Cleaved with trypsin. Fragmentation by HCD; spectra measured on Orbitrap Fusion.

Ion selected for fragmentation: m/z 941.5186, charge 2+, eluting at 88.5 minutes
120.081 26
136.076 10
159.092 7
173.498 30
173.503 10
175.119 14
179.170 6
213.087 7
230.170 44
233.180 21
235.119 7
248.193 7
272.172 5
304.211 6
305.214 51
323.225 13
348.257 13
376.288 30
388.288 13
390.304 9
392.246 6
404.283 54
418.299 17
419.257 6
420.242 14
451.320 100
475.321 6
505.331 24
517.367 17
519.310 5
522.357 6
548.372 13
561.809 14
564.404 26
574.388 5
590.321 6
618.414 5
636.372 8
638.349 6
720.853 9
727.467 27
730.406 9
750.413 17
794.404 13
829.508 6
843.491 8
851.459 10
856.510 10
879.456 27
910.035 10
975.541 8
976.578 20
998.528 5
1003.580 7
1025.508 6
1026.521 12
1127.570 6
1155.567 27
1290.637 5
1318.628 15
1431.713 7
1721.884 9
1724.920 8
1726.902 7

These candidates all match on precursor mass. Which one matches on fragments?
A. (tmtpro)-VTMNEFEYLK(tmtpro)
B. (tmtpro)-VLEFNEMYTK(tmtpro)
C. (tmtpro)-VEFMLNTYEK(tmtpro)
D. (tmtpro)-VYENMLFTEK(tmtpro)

The answer is (tmtpro)-VTMNEFEYLK(tmtpro), option A. Matches among the b and y ions: 14 for A, 4 for B, 3 for C and 3 for D.

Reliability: 99%
Assignments:
- 120.081: immonium F
- 136.076: immonium Y
- 305.214: whole tag
- 376.288: a1+
- 404.283: b1+
- 451.320: y1+
- 505.331: b2+
- 564.404: y2+
- 636.372: b3+
- 727.467: y3+
- 750.413: b4+
- 851.459: a5+
- 856.510: y4+
- 879.456: b5+
- 998.528: a6+
- 1003.580: y5+
- 1026.521: b6+
- 1127.570: a7+
- 1155.567: b7+
- 1290.637: a8+
- 1318.628: b8+
- 1431.713: b9+